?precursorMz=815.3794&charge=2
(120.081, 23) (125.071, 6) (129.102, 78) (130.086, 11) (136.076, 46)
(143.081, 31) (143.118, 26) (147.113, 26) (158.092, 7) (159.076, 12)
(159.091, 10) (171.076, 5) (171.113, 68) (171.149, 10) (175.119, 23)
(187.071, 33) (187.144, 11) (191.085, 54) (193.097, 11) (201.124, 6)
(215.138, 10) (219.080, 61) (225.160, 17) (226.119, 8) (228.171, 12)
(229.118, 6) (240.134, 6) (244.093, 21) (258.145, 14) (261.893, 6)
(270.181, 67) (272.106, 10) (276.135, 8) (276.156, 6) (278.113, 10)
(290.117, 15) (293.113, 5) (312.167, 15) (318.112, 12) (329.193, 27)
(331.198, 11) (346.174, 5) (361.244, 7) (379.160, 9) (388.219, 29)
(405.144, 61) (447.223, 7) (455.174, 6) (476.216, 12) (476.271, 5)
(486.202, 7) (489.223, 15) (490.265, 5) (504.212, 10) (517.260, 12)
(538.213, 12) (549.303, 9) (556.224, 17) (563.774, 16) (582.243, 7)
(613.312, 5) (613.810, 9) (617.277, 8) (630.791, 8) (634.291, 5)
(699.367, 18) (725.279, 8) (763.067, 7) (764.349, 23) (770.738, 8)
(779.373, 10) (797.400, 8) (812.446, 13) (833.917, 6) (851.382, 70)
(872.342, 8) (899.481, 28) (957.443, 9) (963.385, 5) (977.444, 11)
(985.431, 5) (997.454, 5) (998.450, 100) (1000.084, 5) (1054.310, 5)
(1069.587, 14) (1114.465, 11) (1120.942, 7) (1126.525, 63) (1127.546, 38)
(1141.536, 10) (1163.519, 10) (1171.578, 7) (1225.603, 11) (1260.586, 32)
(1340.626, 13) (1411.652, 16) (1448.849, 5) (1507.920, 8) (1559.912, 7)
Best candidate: SMADVKFSFQC[Carbamidomethyl]PGR (confident, 99%)
Modifications: carbamidomethylation on C11
Formula: C70H108N20O21S2
Monoisotopic mass: 1628.7439 Da
Cleavages seen: 11 of 13
Organism: Homo sapiens
Precursor neutral mass: 1628.744 Da
Order not fixed by the main ion series: S1-M2, P12-G13
Peaks accounted for:
imm(F)	120.081
y1-NH3	158.092
y1	175.119
a2	191.085
b2	219.080
b3-H2O	272.106
b3	290.117
y3-NH3	312.167
internal MAD	318.112
y3	329.193
b4	405.144
a5	476.216
b5-H2O	486.202
y4	489.223
internal DVKF	490.265
b5	504.212
y9^2	563.774
y10^2	613.312
y5	617.277
y6	764.349
b7	779.373
y7	851.382
y8	998.450
b10	1141.536
y10	1225.603

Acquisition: Sample origin: Homo sapiens. Method used for fragmentation: HCD.